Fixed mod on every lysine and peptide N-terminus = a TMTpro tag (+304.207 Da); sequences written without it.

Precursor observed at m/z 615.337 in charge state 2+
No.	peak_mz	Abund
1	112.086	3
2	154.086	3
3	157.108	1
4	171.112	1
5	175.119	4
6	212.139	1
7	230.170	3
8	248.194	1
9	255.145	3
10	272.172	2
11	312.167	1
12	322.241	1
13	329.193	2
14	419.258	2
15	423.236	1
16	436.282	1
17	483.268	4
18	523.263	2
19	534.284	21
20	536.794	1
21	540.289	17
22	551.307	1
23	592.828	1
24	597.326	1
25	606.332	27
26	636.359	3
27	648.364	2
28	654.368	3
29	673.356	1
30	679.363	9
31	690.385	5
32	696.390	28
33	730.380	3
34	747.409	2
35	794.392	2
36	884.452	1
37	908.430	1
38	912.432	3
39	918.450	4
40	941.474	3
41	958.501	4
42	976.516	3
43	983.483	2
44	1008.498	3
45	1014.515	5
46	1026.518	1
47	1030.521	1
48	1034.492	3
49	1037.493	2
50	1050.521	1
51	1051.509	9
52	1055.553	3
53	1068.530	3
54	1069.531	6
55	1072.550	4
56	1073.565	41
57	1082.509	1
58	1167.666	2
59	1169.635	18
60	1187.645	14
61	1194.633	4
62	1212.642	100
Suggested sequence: NDRGPGGPR (0.99)
Modified residues: only the fixed ones; Formula: C44[13C]7H85N17[15N]2O16; Calculated mass: 1228.6597 Da; Share of listed intensity explained: 37%; Cleavages seen: 7 of 8; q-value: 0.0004; Protein match: Ras GTPase-activating protein-binding protein 2 (G3bp2, P97379); Measured neutral mass: 1228.659 Da; Residues whose order the peaks leave open: P5-G6
Identified fragments:
immonium R-NH3: 112.086
y1-H2O: 157.108
y1: 175.119
y2-NH3: 255.145
y2: 272.172
y3-NH3: 312.167
y3: 329.193
b1: 419.258
y5: 483.268
y6-NH3: 523.263
b2: 534.284
y6: 540.289
precursor-H2O^2: 606.332
b3-NH3: 673.356
y7-NH3: 679.363
b3: 690.385
y7: 696.390
b4-NH3: 730.380
b4: 747.409
y8-NH3: 794.392
b6-NH3: 884.452
b7-NH3: 941.474
b7: 958.501
b8: 1055.553

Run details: The sample was taken from Mus musculus. Recorded for this sample: strain: C57BL/6J; genotype: wild type; mixed in run: ages 6, 15, 24 and 30 months. Digested with trypsin. Instrument for these spectra: Orbitrap Fusion Lumos.